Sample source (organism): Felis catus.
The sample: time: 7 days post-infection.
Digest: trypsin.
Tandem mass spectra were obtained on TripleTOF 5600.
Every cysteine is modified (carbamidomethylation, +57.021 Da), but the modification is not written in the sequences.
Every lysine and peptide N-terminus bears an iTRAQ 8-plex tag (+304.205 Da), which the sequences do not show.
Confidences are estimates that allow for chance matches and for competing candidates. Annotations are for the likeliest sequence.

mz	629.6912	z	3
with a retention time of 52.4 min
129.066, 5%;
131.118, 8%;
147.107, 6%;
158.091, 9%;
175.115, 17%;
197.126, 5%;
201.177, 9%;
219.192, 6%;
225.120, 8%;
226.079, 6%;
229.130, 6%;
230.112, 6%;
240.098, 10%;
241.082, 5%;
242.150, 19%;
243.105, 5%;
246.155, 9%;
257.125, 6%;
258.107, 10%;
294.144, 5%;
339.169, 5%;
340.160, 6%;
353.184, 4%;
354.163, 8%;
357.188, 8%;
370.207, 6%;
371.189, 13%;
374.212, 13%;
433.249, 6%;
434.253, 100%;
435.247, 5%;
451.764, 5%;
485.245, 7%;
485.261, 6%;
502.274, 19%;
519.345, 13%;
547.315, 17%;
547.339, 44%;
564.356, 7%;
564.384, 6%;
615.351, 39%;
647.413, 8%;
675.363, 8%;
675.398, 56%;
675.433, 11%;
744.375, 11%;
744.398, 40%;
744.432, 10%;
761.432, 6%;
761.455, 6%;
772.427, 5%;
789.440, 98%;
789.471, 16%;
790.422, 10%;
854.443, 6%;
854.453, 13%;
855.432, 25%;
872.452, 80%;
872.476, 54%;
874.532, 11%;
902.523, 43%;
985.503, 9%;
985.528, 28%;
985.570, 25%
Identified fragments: y1-NH3+ (158.09) | y2-NH3+ (229.13) | internal QE-CO (230.11) | internal QE-H2O (240.10) | internal LQ (242.15) | y2+ (246.16) | internal QQ (257.13) | internal QE (258.11) | internal IQE-H2O (353.18) | y3-NH3+ (357.19) | internal LQQ (370.21) | internal IQE (371.19) | y3+ (374.21) | b1+ (434.25) | y4-NH3+ (485.25) | y4+ (502.27) | a2+ (519.35) | b2+ (547.34) | y5+ (615.35) | b3+ (675.40) | y6+ (744.40) | b4+ (789.44) | y7-H2O+ (854.44) | y7-NH3+ (855.43) | y7+ (872.45) | b5+ (902.52) | y8+ (985.53)
Plausible peptides:
#1 ELQNLIQELQQAR (near certain, 99%)
Modifications: only the fixed ones
Elemental formula: C74[13C]7H139N24[15N]O26
Intensity explained: 67%
Backbone bonds with an ion: 11 of 12
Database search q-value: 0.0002
From protein: Calbindin (CALB1, A0ABI7YP69)
Residues: 35-47
Residues the ladder does not order: A12-R13